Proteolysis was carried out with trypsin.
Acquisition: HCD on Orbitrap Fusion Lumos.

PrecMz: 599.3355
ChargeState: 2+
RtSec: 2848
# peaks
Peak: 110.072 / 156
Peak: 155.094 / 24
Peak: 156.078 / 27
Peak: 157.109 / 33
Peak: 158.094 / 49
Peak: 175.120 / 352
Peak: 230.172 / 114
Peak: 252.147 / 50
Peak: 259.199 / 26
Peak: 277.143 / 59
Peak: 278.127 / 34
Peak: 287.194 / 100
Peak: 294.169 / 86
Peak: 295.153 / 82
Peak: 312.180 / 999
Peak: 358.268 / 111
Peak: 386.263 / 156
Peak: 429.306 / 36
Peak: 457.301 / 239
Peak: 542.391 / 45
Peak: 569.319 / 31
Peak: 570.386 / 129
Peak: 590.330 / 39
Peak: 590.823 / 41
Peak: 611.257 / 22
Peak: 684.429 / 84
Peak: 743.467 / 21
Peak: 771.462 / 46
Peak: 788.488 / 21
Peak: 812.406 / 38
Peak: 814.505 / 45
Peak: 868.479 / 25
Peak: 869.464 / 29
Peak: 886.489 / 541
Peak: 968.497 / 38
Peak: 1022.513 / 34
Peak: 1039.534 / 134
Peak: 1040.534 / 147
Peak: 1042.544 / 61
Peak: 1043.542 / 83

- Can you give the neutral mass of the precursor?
  From (m/z − 1.00728) × 2 we get 1196.656 Da.

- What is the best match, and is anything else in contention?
  [+229.1629]-GVAINSDHR
Chance of being right: 99%

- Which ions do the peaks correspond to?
  110.072 immonium H, 157.109 y1-H2O, 158.094 y1-NH3, 175.120 y1, 230.172 tag ion, 259.199 a1, 287.194 b1, 294.169 y2-H2O, 295.153 y2-NH3, 312.180 y2, 358.268 a2, 386.263 b2, 429.306 a3, 457.301 b3, 542.391 a4, 570.386 b4, 590.330 precursor-H2O++, 590.823 precursor-NH3++, 611.257 y5-NH3, 684.429 b5, 743.467 a6, 771.462 b6, 812.406 y7, 868.479 b7-H2O, 869.464 b7-NH3, 886.489 b7

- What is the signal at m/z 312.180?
  That peak, m/z 312.180, is y2: the last 2 residues (HR), charge 1+.

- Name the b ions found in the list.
  b1, b2, b3, b4, b5, b6 and b7.

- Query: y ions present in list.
  y1, y2 and y7.